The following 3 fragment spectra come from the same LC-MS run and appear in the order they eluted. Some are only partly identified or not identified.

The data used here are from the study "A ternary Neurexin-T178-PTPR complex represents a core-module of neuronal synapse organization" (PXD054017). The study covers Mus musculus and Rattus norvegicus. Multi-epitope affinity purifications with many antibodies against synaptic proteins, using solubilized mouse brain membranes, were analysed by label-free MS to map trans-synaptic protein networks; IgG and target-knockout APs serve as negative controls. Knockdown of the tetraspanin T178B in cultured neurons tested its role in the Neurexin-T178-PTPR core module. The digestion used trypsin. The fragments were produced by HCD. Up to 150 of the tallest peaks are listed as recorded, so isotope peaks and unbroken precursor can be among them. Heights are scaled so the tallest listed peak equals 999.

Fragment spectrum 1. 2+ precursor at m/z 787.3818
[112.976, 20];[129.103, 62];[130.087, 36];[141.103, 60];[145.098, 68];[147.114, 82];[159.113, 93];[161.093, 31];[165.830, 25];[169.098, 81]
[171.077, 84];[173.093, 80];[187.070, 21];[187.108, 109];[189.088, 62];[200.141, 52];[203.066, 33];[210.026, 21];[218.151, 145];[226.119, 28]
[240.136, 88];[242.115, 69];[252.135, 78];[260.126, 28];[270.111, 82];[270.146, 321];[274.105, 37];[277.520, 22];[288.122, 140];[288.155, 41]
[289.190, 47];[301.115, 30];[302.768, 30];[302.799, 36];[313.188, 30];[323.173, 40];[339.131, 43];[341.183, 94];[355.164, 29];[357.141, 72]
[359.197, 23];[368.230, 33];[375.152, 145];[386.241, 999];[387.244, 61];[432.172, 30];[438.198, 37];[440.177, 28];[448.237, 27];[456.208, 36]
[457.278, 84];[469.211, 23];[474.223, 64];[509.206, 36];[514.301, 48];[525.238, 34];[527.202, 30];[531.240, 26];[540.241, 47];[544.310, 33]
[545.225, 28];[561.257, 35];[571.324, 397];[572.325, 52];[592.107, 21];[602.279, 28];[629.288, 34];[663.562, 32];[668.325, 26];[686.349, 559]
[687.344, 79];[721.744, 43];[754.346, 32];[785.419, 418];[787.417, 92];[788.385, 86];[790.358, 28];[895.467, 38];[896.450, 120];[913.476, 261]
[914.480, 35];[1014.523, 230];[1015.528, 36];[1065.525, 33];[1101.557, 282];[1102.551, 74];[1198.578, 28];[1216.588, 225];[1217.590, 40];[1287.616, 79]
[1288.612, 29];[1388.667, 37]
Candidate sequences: unknown
Observed mass: 1572.749 Da

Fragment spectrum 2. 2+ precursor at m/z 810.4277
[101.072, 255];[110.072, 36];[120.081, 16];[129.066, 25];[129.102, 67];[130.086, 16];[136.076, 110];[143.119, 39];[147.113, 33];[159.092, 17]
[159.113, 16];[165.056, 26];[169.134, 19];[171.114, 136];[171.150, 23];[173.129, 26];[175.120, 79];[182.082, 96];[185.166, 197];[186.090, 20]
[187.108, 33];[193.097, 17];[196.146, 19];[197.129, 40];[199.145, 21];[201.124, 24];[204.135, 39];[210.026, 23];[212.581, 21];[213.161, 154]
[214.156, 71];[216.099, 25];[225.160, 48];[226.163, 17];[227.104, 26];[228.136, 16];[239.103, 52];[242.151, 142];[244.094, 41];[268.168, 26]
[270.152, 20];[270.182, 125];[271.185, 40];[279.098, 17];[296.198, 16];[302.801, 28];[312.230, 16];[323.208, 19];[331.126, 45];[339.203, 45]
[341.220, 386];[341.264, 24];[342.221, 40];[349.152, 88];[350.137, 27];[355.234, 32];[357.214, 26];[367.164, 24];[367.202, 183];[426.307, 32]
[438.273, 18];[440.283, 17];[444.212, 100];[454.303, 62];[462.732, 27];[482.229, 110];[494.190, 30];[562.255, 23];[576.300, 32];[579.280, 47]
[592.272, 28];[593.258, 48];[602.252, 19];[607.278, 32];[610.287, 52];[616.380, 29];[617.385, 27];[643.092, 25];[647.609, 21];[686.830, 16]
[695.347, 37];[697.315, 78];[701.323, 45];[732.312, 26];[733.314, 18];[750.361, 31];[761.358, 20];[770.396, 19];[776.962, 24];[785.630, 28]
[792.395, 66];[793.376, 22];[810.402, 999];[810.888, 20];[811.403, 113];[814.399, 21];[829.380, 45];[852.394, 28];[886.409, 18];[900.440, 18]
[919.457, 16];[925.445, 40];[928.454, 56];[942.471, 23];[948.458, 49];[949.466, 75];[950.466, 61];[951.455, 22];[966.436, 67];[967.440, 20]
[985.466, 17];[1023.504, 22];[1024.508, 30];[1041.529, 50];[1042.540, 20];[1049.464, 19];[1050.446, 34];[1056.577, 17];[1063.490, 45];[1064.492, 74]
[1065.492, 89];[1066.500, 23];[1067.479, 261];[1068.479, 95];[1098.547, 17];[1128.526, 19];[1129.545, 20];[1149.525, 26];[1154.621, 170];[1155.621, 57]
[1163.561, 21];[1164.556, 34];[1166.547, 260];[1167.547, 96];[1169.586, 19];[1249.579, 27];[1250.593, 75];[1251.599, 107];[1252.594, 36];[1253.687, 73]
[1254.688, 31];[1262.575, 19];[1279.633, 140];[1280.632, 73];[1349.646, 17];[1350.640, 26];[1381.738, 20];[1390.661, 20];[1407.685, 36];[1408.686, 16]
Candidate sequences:
- GIAVIVTGQGEQYER: 95%
PTMs: none | Molecular formula: C70H114N20O24 | Precursor error: +5.8 ppm | Backbone bonds with an ion: 7 of 14 | Observed mass: 1618.841 Da
Ion assignments:
175.120  y1+
966.436  y8+
1067.479  y9+
1166.547  y10+
1279.633  y11+
171.114  b2+
242.151  b3+
341.220  b4+
454.303  b5+
1049.464  y9-H2O+
1050.446  y9-NH3+
1149.525  y10-NH3+
323.208  b4-H2O+
143.119  a2+
214.156  a3+
426.307  a5+
312.230  VIV internal
101.072  Imm-Q
136.076  Imm-Y
342.221  b4+ 13C
967.440  y8+ 13C
1068.479  y9+ 13C
1167.547  y10+ 13C
1280.632  y11+ 13C

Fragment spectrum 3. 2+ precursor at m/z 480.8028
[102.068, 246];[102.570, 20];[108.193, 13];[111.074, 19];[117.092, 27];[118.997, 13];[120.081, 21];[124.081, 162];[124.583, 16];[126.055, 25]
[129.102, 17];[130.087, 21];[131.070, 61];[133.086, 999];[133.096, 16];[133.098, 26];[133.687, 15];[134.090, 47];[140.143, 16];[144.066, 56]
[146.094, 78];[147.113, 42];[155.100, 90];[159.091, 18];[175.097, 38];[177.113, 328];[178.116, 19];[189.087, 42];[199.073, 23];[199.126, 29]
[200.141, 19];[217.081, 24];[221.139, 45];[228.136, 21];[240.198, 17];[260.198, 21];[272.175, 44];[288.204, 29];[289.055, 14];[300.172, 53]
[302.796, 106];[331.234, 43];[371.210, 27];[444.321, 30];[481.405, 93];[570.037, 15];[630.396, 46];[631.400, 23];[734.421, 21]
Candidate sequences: unassigned
Observed mass: 959.591 Da